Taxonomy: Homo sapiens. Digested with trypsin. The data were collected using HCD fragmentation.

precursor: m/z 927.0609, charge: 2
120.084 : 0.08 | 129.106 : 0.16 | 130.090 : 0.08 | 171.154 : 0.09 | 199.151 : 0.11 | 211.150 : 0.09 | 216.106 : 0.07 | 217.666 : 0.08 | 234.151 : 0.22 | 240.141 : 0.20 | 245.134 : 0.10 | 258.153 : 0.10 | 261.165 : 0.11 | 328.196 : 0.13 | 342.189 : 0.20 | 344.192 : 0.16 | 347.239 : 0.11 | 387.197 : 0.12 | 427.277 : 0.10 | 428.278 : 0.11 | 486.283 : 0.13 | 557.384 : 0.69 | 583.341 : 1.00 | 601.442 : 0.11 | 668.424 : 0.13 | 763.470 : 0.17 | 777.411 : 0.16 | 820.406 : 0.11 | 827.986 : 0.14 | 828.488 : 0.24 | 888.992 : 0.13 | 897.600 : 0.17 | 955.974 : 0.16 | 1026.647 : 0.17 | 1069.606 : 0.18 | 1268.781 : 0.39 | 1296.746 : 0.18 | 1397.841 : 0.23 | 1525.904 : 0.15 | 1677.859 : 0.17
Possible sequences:
#1 AKKKELEEIVQPIISK - 60%
Precursor neutral mass: 1852.107 Da
Peak labels: 1069.606: b9, 1296.746: b11, 1525.904: y13